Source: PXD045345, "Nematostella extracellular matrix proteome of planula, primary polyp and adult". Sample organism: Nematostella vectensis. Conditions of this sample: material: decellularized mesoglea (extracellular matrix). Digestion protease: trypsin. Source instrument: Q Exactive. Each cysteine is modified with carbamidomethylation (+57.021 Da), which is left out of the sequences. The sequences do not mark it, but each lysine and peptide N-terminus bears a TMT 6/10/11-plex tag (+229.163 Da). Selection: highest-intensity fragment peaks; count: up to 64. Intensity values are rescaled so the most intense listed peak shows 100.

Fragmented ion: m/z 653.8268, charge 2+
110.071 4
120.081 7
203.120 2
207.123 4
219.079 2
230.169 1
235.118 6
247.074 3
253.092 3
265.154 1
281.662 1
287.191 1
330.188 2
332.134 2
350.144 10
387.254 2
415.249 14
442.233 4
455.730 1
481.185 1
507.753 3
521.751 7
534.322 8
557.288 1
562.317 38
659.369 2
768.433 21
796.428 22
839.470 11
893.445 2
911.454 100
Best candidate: GQFPHDMVF
Certainty: very strong, 99%
Not ruled out: none
Modifications: only the fixed ones | Monoisotopic mass: 1305.6379 Da | Precursor error: +0.9 ppm | Explained intensity: 90% | Protein's organism: Nematostella vectensis | Residues the ladder does not order: V8-F9
Annotation: 265.154 (y2) | 287.191 (b1) | 415.249 (b2) | 562.317 (b3) | 659.369 (b4) | 796.428 (b5) | 911.454 (b6) | 521.751 (b7^2) | 893.445 (b6-H2O) | 387.254 (a2) | 534.322 (a3) | 768.433 (a5) | 207.123 (int. PH-CO) | 219.079 (int. DM-CO) | 235.118 (int. PH) | 247.074 (int. DM) | 253.092 (int. HD) | 350.144 (int. PHD) | 481.185 (int. PHDM) | 110.071 (Imm-H) | 120.081 (Imm-F) | 230.169 (tag ion)